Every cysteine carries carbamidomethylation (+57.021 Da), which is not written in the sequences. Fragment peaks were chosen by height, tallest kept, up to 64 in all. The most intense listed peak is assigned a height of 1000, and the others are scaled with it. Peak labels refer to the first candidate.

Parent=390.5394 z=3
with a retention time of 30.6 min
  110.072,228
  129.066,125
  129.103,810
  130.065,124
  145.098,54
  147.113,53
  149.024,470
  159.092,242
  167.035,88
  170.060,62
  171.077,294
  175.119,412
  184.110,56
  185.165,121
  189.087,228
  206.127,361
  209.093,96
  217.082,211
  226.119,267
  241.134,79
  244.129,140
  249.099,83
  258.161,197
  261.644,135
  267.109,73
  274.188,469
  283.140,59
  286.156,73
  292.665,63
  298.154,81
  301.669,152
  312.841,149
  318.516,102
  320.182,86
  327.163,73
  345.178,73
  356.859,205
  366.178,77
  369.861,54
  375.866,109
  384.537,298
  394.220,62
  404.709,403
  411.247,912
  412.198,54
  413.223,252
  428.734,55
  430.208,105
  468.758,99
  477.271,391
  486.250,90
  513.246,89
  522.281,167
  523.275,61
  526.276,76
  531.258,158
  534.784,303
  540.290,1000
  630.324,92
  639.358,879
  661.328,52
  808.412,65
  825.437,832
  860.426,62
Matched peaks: 175.119 y1 +R, 274.188 y2 +V, 411.247 y3 +H, 206.127 y3^2, 540.290 y4 +E, 639.358 y5 +V, 320.182 y5^2, 825.437 y6 +W, 413.223 y6^2, 477.271 y7^2 +K, 318.516 y7^3, 534.784 y8^2 +D, 356.859 y8^3, 217.082 b2 +TD, 345.178 b3 +K, 531.258 b4 +W, 630.324 b5 +V, 394.220 y3-17, 522.281 y4-18, 261.644 y4-18^2, 808.412 y6-17, 404.709 y6-17^2, 468.758 y7-17^2, 526.276 y8-17^2, 513.246 b4-18, 189.087 a2, 384.537 p-18^3, 244.129 int(DK), 249.099 int(EH-18), 258.161 int(WV-28), 267.109 int(EH), 286.156 int(WV), 366.178 int(VEH), 430.208 int(DKW), 110.072 imm(H), 159.092 imm(W)
Call: TDKWVEHVR (99%)
PTMs: none; Theoretical neutral mass: 1168.5989 Da; Precursor error: -2.2 ppm; Protein: Ras-related protein Rab-41 (RAB41, Q5JT25); Species: Homo sapiens; Neutral mass: 1168.596 Da

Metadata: The sample comes from Homo sapiens. Fragmentation was done with HCD.